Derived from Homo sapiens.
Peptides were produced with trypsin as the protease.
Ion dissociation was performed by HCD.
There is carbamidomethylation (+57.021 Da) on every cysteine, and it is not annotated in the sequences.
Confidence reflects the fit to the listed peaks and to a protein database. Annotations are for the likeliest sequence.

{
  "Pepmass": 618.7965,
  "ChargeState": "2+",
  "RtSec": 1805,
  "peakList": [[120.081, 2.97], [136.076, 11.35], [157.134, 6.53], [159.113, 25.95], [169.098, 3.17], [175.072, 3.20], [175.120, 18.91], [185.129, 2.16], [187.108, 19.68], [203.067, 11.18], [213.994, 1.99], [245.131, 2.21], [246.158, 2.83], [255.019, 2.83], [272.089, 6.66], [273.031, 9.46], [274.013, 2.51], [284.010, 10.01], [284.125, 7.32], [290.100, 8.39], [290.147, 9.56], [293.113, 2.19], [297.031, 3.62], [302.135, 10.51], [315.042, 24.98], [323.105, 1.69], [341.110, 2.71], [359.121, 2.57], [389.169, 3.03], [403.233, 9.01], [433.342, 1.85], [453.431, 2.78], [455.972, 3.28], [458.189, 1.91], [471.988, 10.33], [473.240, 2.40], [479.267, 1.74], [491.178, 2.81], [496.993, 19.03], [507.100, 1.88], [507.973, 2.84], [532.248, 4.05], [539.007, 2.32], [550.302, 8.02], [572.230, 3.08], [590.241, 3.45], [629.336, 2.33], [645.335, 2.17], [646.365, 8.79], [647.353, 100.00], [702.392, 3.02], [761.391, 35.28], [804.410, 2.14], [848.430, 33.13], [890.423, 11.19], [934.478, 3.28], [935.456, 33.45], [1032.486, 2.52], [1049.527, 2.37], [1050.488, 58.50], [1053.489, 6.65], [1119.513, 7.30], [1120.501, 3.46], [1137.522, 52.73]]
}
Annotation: y1 +R 175.12; y2 +N[Deamidated] 290.15; y3 +L 403.23; y4 +F 550.30; y5 +P 647.35; y6 +N 761.39; y7 +S 848.43; y8 +S 935.46; y9 +D 1050.49; y10 +S 1137.52; b2 +VS 187.11; b3 +D 302.14; b4 +S 389.17; b6 +SN 590.24; y9-H2O 1032.49; y10-H2O 1119.51; y10-NH3 1120.50; b2-H2O 169.10; b3-H2O 284.13; b5-H2O 458.19; b6-H2O 572.23; a2 159.11; int(SS) 175.07; int(SD) 203.07; int(PF) 245.13; int(SDS-H2O) 272.09; int(SDS) 290.10; int(PFLN[Deamidated]) 473.24; Imm-F 120.08
Candidate sequences: {"VSDSSNPFLN[Deamidated]R": "99%"}
Modified residues: deamidation on N10
Calculated mass: 1235.5782 Da
Explained intensity: 73%
Bond coverage: 10 of 10
Organism: Homo sapiens
Measured neutral mass: 1235.578 Da